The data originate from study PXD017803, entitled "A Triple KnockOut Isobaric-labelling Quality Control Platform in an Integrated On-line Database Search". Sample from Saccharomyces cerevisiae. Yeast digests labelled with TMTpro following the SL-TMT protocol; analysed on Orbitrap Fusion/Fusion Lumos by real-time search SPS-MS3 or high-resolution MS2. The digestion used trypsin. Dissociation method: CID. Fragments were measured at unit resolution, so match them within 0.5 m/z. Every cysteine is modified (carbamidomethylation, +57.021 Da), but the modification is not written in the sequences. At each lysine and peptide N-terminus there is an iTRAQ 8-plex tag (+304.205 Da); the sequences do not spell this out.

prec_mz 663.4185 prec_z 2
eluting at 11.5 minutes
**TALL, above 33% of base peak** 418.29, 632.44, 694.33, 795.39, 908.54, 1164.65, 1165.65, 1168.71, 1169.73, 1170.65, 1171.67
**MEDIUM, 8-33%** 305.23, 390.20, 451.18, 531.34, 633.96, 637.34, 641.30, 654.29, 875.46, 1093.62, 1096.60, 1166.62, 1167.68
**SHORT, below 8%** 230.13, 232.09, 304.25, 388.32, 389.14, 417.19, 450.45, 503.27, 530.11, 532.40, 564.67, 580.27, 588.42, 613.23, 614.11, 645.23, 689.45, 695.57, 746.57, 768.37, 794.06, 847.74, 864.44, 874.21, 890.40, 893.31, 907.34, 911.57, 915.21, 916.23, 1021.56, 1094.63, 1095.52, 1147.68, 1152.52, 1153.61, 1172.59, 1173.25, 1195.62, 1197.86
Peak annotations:
mz,ion
451.18,y1
580.27,y2
637.34,y3
694.33,y4
795.39,y5
908.54,y6
418.29,b1
531.34,b2
632.44,b3
689.45,b4
746.57,b5
875.46,b6
890.40,y6-H2O
390.20,a1
503.27,a2
654.29,parent-H2O^2
532.40,b2 M+1
Candidate: ILTGGEK
Probability correct: 99%
Mods: only the fixed ones
Elemental formula: C45[13C]14H104N14[15N]2O17
Calculated mass: 1324.8176 Da
Mass error: +3.7 ppm
Intensity explained: 50%
Backbone bonds with an ion: 6 of 6
Species: Saccharomyces cerevisiae
Order not shown by the fragments: none